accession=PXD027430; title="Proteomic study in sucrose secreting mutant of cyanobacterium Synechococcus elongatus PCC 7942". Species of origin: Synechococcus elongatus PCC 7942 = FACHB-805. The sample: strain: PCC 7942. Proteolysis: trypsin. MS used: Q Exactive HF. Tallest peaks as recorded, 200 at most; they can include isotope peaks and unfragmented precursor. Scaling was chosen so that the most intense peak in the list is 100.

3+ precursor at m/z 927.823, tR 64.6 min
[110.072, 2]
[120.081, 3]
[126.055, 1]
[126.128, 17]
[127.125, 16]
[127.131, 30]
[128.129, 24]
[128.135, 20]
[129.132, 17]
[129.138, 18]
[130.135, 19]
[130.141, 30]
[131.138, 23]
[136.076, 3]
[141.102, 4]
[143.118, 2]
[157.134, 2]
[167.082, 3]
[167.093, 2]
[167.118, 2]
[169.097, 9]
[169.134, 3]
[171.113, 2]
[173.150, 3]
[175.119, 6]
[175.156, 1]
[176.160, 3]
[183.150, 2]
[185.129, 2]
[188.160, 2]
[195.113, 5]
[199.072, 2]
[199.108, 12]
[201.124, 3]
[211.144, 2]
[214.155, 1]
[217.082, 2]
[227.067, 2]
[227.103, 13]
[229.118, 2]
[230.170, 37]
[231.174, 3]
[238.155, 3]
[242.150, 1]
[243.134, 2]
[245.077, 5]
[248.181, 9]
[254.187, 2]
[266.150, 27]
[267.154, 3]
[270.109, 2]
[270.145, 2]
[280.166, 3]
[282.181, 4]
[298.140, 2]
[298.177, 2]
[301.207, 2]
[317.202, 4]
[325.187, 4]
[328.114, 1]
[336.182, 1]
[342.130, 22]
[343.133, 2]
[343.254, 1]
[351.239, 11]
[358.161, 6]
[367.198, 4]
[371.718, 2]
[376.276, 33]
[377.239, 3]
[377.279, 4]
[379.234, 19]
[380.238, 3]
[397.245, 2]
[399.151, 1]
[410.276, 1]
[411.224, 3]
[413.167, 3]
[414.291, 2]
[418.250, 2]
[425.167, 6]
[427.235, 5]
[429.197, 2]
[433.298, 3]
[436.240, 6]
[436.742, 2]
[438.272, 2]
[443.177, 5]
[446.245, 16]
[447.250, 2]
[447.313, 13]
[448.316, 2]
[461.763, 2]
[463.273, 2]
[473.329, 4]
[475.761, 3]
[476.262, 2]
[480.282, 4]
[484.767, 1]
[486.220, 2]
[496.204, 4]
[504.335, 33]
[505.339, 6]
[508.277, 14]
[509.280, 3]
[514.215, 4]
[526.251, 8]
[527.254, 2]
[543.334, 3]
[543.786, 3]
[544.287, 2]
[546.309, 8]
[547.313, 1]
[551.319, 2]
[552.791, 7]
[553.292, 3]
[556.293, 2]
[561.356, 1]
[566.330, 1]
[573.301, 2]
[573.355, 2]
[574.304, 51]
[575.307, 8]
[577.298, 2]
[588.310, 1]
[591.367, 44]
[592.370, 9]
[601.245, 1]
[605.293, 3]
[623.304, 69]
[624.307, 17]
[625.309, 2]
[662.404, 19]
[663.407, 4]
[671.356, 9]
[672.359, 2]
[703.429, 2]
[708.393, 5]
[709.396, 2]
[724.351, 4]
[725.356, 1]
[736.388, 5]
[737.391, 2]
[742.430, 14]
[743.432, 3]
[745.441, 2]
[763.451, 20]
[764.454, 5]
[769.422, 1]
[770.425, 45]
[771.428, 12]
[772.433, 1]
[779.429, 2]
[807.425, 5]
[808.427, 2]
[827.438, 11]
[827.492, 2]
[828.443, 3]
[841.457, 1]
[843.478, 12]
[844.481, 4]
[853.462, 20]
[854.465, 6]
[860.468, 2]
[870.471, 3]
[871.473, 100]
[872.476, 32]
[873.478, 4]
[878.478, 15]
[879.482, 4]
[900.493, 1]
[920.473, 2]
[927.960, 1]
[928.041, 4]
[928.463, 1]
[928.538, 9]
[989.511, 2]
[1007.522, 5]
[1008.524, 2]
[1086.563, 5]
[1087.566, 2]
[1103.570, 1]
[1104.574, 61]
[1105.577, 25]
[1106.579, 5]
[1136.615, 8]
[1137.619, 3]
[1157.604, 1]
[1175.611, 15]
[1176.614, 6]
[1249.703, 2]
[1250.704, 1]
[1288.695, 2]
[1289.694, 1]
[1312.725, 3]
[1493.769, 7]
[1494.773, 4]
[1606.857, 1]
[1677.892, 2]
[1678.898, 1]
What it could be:
#1 (tmt)-SEQPVTPPAIEDIAPEDTASGAK(tmt) (99%)
Chemical formula: C115[13C]8H199N27[15N]2O43 | Matched intensity: 86% | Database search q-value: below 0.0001 | Protein match: Chlorophyll synthase (Synpcc7942_2084, Q31LF5) | Taxon: Synechococcus elongatus | Neutral mass: 2780.447 Da
Peaks accounted for: tag reporter = 126.128, tag reporter = 127.125, tag reporter = 127.131, tag reporter = 128.129, tag reporter = 128.135, tag reporter = 129.132, tag reporter = 129.138, tag reporter = 130.135, tag reporter = 130.141, tag reporter = 131.138, internal PA-CO = 141.102, internal AI-CO = 157.134, internal PP-CO = 167.118, internal PA = 169.097, internal TP-CO = 171.113, internal AI = 185.129, internal PP = 195.113, internal DT-H2O = 199.072, internal TP = 199.108, internal VT = 201.124, internal DT = 217.082, internal ED-H2O = 227.067, internal PE = 227.103, internal DI = 229.118, cleaved tag = 230.170, cleaved tag M+1 = 231.174, internal IE = 243.134, internal ED = 245.077, internal PPA = 266.150, internal PPA M+1 = 267.154, internal PVT-H2O = 280.166, internal PAI = 282.181, internal APE = 298.140, internal PVT = 298.177, b1 = 317.202, internal QPV = 325.187, internal PED = 342.130, internal PED M+1 = 343.133, internal IED = 358.161, internal TPPA = 367.198, y1 = 376.276, y1 M+1 = 377.279, internal PPAI = 379.234, internal PPAI M+1 = 380.238, internal PAIE = 411.224, internal APED = 413.167, a2 = 418.250, internal AIED = 429.197, internal PEDT = 443.177, b2 = 446.245, b2 M+1 = 447.250, y2 = 447.313, y2 M+1 = 448.316, y3 = 504.335, y3 M+1 = 505.339, internal PPAIE = 508.277, internal PPAIE M+1 = 509.280, internal PEDTA = 514.215, internal PAIED = 526.251, internal PAIED M+1 = 527.254, y9-H2O++ = 543.786, y9-H2O++ M+1 = 544.287, a3 = 546.309, a3 M+1 = 547.313, y9++ = 552.791, y9++ M+1 = 553.292, b3-H2O = 556.293, y4-H2O = 573.355, b3 = 574.304, b3 M+1 = 575.307, y10++ = 588.310, y4 = 591.367, y4 M+1 = 592.370, internal PEDTAS = 601.245, internal PPAIED = 623.304, internal PPAIED M+1 = 624.307, internal PPAIED M+2 = 625.309, y5 = 662.404, y5 M+1 = 663.407, b4 = 671.356, b4 M+1 = 672.359, a5 = 742.430, a5 M+1 = 743.432, y6-H2O = 745.441, y6 = 763.451, y6 M+1 = 764.454, b5 = 770.425, b5 M+1 = 771.428, b5 M+2 = 772.433, a6 = 843.478, a6 M+1 = 844.481, b6-H2O = 853.462, b6-H2O M+1 = 854.465, y7-H2O = 860.468, b6 = 871.473, b6 M+1 = 872.476, b6 M+2 = 873.478, y7 = 878.478, y7 M+1 = 879.482, y8-H2O = 989.511, y8 = 1007.522, y8 M+1 = 1008.524, y9-H2O = 1086.563, y9-H2O M+1 = 1087.566, y9 = 1104.574, y9 M+1 = 1105.577, y9 M+2 = 1106.579, b9 = 1136.615, b9 M+1 = 1137.619, y10-H2O = 1157.604, y10 = 1175.611, y10 M+1 = 1176.614, b10 = 1249.703, b10 M+1 = 1250.704, y11 = 1288.695, y11 M+1 = 1289.694, b12 = 1493.769, b12 M+1 = 1494.773, b13 = 1606.857, b14 = 1677.892, b14 M+1 = 1678.898